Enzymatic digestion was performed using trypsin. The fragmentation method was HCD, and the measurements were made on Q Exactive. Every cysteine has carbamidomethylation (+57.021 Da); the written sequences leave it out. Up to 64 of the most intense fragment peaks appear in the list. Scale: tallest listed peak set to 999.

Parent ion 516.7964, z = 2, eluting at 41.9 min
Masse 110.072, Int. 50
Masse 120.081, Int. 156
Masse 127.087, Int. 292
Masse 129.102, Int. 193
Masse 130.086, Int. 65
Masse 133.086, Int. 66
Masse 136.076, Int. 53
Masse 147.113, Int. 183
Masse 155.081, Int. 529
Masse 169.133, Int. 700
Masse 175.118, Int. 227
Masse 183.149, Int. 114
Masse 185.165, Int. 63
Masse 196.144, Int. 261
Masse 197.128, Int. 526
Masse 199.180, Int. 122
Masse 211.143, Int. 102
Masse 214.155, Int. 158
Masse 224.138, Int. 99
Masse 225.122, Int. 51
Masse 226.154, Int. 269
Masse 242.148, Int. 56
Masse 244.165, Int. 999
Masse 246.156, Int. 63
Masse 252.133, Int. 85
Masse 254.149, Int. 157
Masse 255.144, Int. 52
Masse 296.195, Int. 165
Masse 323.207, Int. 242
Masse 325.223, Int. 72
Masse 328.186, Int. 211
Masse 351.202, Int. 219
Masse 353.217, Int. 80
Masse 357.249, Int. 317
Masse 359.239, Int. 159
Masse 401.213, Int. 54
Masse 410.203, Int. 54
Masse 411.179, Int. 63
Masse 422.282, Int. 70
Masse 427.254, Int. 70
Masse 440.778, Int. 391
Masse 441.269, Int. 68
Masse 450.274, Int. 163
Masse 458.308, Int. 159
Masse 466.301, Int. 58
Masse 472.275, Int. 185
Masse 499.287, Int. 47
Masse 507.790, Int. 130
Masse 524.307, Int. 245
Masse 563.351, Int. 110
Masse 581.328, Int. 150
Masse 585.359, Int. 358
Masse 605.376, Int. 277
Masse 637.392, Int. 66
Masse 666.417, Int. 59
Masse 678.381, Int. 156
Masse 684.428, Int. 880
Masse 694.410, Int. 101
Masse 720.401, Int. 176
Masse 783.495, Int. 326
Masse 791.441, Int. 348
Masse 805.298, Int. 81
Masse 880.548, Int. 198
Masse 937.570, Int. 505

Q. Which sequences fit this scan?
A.
* QLADFVIAR (confidence 99%)

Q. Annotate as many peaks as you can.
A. 175.118: y1+; 246.156: y2+; 359.239: y3+; 458.308: y4+; 605.376: y5+; 720.401: y6+; 791.441: y7+; 242.148: b2+; 224.138: b2-H2O+; 225.122: b2-NH3+; 410.203: b4-H2O+; 214.155: a2+; 507.790: prec-H2O++; 120.081: imm F

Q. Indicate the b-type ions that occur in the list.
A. b2.